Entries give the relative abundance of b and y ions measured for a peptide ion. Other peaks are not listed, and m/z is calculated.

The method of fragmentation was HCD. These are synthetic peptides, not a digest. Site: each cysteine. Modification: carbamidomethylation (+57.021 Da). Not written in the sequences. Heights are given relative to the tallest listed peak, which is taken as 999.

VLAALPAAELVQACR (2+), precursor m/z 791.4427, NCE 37
175.119(33) y1
213.160(197) b2
284.197(361) b3
335.150(18) y2
355.234(181) b4
406.187(32) y3
468.318(13) b5
534.245(52) y4
557.787(25) y10^2
633.314(59) y5
746.398(90) y6
875.440(56) y7
946.477(95) y8
1017.515(71) y9
1114.567(999) y10
1227.651(61) y11
1298.688(36) y12
1369.726(41) y13

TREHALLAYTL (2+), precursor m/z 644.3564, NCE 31
132.102(71) y1
233.150(538) y2
298.151(267) b5^2
354.693(587) b6^2
396.213(49) y3
411.235(785) b7^2
446.754(999) b8^2
524.258(80) b4
528.285(124) b9^2
578.809(79) b10^2
595.295(233) b5
708.379(365) b6
821.463(336) b7
892.500(625) b8
1055.563(280) b9

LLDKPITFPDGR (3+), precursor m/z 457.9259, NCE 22
175.119(5) y1
222.614(626) y4^2
227.175(184) b2
232.140(235) y2
296.148(159) y5^2
340.721(10) b6^2
342.202(16) b3
346.672(9) y6^2
347.167(81) y3
391.245(68) b7^2
444.220(999) y4
451.740(100) y8^2
464.779(38) b8^2
470.297(13) b4
513.305(2) b9^2
515.788(51) y9^2
567.350(8) b5
570.819(2) b10^2
573.301(471) y10^2
591.289(128) y5
629.843(227) y11^2
680.434(43) b6
692.336(53) y6
781.482(185) b7
805.420(5) y7
902.473(82) y8
928.550(74) b8

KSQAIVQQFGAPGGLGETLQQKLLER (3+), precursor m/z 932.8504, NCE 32
175.119(114) y1
216.134(25) b2
304.162(72) y2
344.193(39) b3
378.224(17) b7^2
415.230(63) b4
417.246(121) y3
442.253(40) b8^2
457.775(15) y7^2
514.317(43) y8^2
515.788(16) b9^2
528.314(212) b5
530.330(124) y4
544.298(41) b10^2
564.840(74) y9^2
579.817(13) b11^2
627.382(183) b6
629.362(32) y10^2
657.872(107) y11^2
658.425(96) y5
685.365(10) b14^2
714.414(42) y12^2
742.925(65) y13^2
755.441(118) b7
770.418(8) b16^2
771.436(48) y14^2
786.483(137) y6
819.962(999) y15^2
855.481(94) y16^2
883.500(114) b8
883.992(103) y17^2
914.542(191) y7
957.526(125) y18^2
1021.555(43) y19^2
1027.626(109) y8
1030.568(63) b9
1085.584(84) y20^2
1087.589(63) b10
1128.674(153) y9
1135.119(89) y21^2
1158.627(306) b11
1191.661(41) y22^2
1227.179(31) y23^2
1257.716(62) y10
1291.208(8) y24^2
1311.716(11) b25^2
1312.701(18) b13
1314.738(242) y11
1334.724(17) y25^2
1369.722(23) b14
1427.822(29) y12
1482.806(13) b15
1484.843(36) y13
1541.865(58) y14
1638.917(264) y15
1668.870(9) b17
1709.954(11) y16
1766.976(31) y17
1914.044(13) y18

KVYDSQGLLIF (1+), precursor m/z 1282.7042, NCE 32
228.171(52) b2
391.234(91) b3
506.261(314) b4
721.352(195) b6
778.373(250) b7
891.457(747) b8
1004.541(999) b9
1117.625(406) b10

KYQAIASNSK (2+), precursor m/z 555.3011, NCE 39
147.113(999) y1
234.145(461) y2
292.166(122) b2
348.188(207) y3
435.220(470) y4
491.254(75) y9^2
491.261(75) b4
506.257(610) y5
619.341(301) y6
690.378(424) y7
762.414(69) b7
818.437(288) y8
981.500(267) y9

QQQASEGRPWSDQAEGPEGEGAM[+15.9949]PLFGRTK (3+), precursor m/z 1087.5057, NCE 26
147.113(42) y1
248.160(46) y2
257.124(359) b2
385.183(114) b3
409.748(56) y7^2
456.220(86) b4
461.283(408) y4
483.266(58) y8^2
547.295(146) y10^2
608.352(298) y5
640.327(310) y12^2
672.295(50) b6
753.375(408) y14^2
781.885(999) y15^2
785.356(103) b14^2
818.488(956) y7
846.406(248) y16^2
849.877(170) b15^2
878.388(134) b16^2
881.925(113) y17^2
885.417(254) b8
945.954(374) y18^2
965.524(173) y8
991.435(112) b18^2
1003.468(65) y19^2
1036.561(64) y9
1046.984(136) y20^2
1084.467(182) b20^2
1093.582(402) y10
1148.497(66) b22^2
1168.549(78) b10
1188.550(189) y22^2
1222.014(158) b23^2
1255.581(70) b11
1279.646(185) y12
1295.111(179) y24^2
1370.608(282) b12
1438.667(176) y27^2
1502.696(198) y28^2
1505.742(94) y14
1562.763(114) y15
1569.704(71) b14
1698.747(180) b15
1755.768(61) b16